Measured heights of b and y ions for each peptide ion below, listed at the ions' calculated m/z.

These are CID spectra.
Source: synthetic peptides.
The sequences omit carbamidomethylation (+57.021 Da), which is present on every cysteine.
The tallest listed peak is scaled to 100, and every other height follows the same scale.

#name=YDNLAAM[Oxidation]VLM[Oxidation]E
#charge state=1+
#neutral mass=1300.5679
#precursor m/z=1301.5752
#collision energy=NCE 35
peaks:
393.140,5.0 "b3"
408.180,4.0 "y3"
506.225,3.0 "b4"
507.248,17.0 "y4"
648.299,1.0 "b6"
654.284,41.0 "y5"
725.321,52.0 "y6"
795.334,16.0 "b7"
796.358,26.0 "y7"
894.403,56.0 "b8"
909.442,13.0 "y8"
1007.487,53.0 "b9"
1023.485,18.0 "y9"
1138.512,3.0 "y10"
1154.522,100.0 "b10"

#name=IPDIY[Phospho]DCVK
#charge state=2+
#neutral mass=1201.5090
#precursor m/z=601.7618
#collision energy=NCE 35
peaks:
326.171,3.0 "b3"
406.212,3.0 "y3"
439.255,2.0 "b4"
496.693,2.0 "y7++"
521.239,2.0 "y4"
545.220,100.0 "y8++"
682.285,2.0 "b5"
764.268,9.0 "y5"
797.312,3.0 "b6"
877.353,5.0 "y6"
957.342,2.0 "b7"
992.379,12.0 "y7"
1056.411,4.0 "b8"
1089.432,5.0 "y8"

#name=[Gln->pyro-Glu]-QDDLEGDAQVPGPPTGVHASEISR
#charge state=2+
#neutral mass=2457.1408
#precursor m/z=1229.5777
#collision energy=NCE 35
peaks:
455.177,5.0 "b4"
584.220,8.0 "b5"
591.310,2.0 "y5"
625.828,4.0 "y12++"
641.241,1.0 "b6"
662.347,2.0 "y6"
702.865,13.0 "y14++"
756.268,6.0 "b7"
799.406,6.0 "y7"
827.305,6.0 "b8"
851.947,11.0 "y17++"
898.474,1.0 "y8"
937.971,4.0 "y19++"
955.364,4.0 "b9"
1054.432,16.0 "b10"
1056.543,1.0 "y10"
1059.035,5.0 "y21++"
1116.548,4.0 "y22++"
1153.596,3.0 "y11"
1250.649,8.0 "y12"
1307.670,4.0 "y13"
1404.723,100.0 "y14"
1503.660,7.0 "b15"
1867.846,1.0 "b19"